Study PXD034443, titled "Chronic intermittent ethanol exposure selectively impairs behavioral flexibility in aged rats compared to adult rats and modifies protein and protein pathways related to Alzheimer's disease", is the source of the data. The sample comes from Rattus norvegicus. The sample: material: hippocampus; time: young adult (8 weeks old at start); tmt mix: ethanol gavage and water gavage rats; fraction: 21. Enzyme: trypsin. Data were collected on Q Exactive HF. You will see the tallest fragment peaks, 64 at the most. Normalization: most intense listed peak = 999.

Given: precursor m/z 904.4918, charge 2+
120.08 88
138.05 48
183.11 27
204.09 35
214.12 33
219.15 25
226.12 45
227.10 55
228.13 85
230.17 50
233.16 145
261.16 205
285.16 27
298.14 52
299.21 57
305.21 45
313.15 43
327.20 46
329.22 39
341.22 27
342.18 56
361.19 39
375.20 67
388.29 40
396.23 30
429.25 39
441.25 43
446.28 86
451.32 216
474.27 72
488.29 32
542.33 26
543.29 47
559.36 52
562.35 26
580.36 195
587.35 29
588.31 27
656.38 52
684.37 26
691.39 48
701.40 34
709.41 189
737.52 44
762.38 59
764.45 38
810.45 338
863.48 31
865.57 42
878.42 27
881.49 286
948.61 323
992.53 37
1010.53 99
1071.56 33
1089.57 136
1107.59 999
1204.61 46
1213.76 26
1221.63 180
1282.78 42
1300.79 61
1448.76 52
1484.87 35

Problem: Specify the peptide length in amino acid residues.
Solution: Number of residues: 14.

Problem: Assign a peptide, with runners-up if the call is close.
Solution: IFVGGLNPEATEEK[TMTpro] [almost certain, 99%]

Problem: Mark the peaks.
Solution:
- imm. F, 120.08
- internal VGG, 214.12
- internal PE, 227.10
- internal LN, 228.13
- a2, 233.16
- b2, 261.16
- internal GLN, 285.16
- internal PEA, 298.14
- intact tag, 305.21
- internal VGGL, 327.20
- internal GGLN, 342.18
- internal FVGG, 361.19
- a5, 446.28
- y1, 451.32
- b5, 474.27
- a6, 559.36
- y2-H2O, 562.35
- y2, 580.36
- b6, 587.35
- b7-NH3, 684.37
- y3-H2O, 691.39
- b7, 701.40
- y3, 709.41
- y4, 810.45
- y5-H2O, 863.48
- y5, 881.49
- y6-H2O, 992.53
- y6, 1010.53
- y7-H2O, 1089.57
- y7, 1107.59
- y8-NH3, 1204.61
- y8, 1221.63
- y11, 1448.76